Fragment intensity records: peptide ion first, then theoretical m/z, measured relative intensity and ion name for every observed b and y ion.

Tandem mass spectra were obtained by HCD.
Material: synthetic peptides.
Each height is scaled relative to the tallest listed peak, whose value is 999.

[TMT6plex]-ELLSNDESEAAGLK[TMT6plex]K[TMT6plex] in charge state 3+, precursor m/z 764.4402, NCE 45
359.213(999) = b1+
367.270(20) = y2++
376.276(280) = y1+
423.812(10) = y3++
452.323(40) = y4++
472.297(619) = b2+
487.842(30) = y5++
523.360(40) = y6++
585.381(320) = b3+
631.398(20) = y8++
672.413(120) = b4+
733.534(60) = y2+
786.456(60) = b5+
846.618(20) = y3+
901.483(160) = b6+
903.639(50) = y4+
974.676(40) = y5+
1030.525(40) = b7+
1045.713(30) = y6+
1117.557(20) = b8+
1246.600(30) = b9+
1261.788(10) = y8+
1317.637(10) = b10+

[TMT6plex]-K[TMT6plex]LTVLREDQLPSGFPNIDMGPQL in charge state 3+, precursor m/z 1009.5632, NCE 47
132.102(150) = y1+
260.160(160) = y2+
294.218(50) = b1++
350.760(70) = b2++
357.213(410) = y3+
401.284(230) = b3++
414.235(80) = y4+
450.818(210) = b4++
507.360(160) = b5++
585.410(90) = b6++
587.428(490) = b1+
649.932(60) = b7++
700.512(140) = b2+
707.445(999) = b8++
771.474(250) = b9++
801.560(190) = b3+
828.016(70) = b10++
900.628(150) = b4+
920.059(50) = b12++
948.570(120) = b13++
1013.712(90) = b5+
1022.104(30) = b14++
1241.707(40) = b18++
1413.883(90) = b8+

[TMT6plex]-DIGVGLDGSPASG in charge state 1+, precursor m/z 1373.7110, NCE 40
331.161(50) = y4+
345.197(999) = b1+
458.281(230) = b2+
515.303(639) = b3+
614.371(190) = b4+
671.393(250) = b5+
784.477(40) = b6+
899.504(130) = b7+
956.525(40) = b8+
1043.557(10) = b9+

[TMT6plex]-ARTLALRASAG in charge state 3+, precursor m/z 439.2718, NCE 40
147.076(377) = y2+
229.158(475) = b2++
234.108(49) = y3+
279.682(98) = b3++
301.207(295) = b1+
336.224(82) = b4++
371.742(557) = b5++
428.284(410) = b6++
461.247(180) = y5+
508.304(82) = y10++
541.853(49) = b8++
574.331(557) = y6+
645.368(999) = y7+
671.440(33) = b4+
742.477(82) = b5+
758.452(295) = y8+
855.561(65) = b6+
859.500(262) = y9+